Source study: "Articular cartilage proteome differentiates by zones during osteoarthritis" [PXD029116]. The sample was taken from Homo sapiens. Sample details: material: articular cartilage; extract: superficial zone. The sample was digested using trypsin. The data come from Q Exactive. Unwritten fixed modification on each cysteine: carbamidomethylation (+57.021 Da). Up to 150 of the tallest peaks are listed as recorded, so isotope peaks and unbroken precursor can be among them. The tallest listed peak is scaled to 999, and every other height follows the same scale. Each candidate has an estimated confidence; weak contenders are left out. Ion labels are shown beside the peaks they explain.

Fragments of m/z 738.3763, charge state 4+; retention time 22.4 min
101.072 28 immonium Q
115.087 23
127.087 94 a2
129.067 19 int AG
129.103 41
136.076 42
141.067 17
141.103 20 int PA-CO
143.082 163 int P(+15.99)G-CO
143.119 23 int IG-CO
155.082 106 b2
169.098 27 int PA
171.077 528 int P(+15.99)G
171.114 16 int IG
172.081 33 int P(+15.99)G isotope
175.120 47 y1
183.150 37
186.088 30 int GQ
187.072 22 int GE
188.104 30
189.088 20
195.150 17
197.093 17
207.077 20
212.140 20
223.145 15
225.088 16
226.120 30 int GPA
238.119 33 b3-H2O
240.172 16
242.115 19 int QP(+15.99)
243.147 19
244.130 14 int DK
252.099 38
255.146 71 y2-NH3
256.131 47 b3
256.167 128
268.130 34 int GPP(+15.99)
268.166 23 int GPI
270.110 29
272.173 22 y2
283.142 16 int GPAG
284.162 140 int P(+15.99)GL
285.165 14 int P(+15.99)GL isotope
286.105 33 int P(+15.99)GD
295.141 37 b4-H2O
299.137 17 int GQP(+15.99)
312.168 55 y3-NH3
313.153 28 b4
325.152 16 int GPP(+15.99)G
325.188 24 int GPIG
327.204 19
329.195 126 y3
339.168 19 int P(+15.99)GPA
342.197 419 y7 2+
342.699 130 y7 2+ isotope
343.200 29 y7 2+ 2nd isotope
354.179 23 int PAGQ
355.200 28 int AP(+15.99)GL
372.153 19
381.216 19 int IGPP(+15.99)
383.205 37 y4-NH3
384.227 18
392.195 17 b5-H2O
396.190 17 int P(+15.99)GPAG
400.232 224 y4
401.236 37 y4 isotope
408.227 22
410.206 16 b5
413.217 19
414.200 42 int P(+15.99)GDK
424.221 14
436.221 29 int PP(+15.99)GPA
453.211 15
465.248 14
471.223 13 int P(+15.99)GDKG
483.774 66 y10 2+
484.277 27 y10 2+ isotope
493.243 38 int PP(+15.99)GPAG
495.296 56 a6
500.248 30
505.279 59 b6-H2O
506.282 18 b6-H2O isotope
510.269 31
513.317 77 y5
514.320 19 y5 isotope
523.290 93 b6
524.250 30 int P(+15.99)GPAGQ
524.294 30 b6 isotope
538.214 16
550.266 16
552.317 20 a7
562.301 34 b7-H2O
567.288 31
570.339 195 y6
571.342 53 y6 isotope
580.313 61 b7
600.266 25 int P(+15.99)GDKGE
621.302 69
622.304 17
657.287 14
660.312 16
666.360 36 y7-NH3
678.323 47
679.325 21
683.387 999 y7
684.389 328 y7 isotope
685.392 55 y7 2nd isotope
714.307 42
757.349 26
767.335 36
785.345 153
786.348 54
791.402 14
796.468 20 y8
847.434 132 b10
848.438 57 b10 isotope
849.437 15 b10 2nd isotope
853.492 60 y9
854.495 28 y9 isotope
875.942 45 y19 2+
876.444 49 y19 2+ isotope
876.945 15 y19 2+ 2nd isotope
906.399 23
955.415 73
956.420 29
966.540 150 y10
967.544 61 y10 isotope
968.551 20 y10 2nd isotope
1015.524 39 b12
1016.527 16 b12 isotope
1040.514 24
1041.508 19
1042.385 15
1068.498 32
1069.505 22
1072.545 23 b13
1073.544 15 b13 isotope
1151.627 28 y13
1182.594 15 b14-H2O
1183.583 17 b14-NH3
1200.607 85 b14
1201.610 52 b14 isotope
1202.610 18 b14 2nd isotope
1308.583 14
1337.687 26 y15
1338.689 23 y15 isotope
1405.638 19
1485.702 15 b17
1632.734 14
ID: GPTGPIGPP(+15.99)GPAGQP(+15.99)GDKGEGGAP(+15.99)GLP(+15.99)GIAGPR 0.65; else something unlisted 0.35
Neutral mass: 2949.476 Da